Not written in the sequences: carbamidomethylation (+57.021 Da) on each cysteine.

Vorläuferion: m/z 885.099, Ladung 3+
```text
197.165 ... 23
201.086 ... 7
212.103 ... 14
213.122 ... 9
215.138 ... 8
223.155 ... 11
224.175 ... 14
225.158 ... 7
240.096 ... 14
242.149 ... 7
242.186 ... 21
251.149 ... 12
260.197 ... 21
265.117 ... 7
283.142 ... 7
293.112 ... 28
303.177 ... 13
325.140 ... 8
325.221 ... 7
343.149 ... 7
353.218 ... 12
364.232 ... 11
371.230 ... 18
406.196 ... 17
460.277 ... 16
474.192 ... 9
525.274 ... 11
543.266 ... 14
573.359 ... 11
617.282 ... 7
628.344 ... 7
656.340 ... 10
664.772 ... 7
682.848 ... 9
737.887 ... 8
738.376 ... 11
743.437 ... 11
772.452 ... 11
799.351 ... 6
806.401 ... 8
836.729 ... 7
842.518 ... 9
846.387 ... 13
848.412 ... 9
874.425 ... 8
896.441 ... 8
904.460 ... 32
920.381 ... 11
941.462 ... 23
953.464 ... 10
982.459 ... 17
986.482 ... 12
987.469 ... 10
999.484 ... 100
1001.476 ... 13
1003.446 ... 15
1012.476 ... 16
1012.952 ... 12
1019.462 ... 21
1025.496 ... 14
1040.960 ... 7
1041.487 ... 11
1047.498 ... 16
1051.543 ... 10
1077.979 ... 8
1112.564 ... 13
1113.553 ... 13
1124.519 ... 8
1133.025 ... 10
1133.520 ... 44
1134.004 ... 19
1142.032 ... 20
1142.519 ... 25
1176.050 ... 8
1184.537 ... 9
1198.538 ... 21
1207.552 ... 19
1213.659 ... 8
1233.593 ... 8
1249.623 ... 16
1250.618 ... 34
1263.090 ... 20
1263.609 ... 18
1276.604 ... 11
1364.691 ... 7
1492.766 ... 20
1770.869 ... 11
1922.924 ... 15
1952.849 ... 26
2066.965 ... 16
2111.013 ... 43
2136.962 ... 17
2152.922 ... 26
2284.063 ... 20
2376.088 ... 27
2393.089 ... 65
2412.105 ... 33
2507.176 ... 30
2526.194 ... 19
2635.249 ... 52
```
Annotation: 260.197 [y2 +LK], 460.277 [y4 +AE], 573.359 [y5 +I], 772.452 [y7 +AQ], 1364.691 [y12], 682.848 [y12²⁺], 1492.766 [y13 +Q], 904.460 [y16²⁺ +LSD], 1922.924 [y17 +D], 2111.013 [y19 +ST], 1142.032 [y21²⁺ +GD], 2412.105 [y22 +E], 1263.090 [y23²⁺ +L], 242.186 [b2 +KL], 371.230 [b3 +E], 846.387 [b8], 1952.849 [b18], 1040.960 [b19²⁺ +Q], 1133.025 [b21²⁺ +IA], 2507.176 [b23 +EL], 1233.593 [y11-H2O], 737.887 [y13-H2O²⁺], 738.376 [y13-NH3²⁺], 953.464 [y17-NH3²⁺], 1047.498 [y19-NH3²⁺], 1133.520 [y21-NH3²⁺], 224.175 [b2-H2O], 225.158 [b2-NH3], 353.218 [b3-H2O], 525.274 [b5-H2O], 941.462 [b9-H2O], 1124.519 [b21-NH3²⁺], 2376.088 [b22-H2O]
Candidate: KLEGDSTDLSDQIAELQAQIAELK, carrying a calcium ion in place of two protons (+37.947 Da) at an undetermined site - 90%
Precursor neutral mass: 2652.275 Da

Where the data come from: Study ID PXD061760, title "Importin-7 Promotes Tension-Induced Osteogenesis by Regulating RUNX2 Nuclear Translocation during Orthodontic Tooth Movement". Sample: Rattus norvegicus. The proteins had been digested by trypsin. The data come from Q Exactive. Note that fragments of known charge are reported as if singly charged.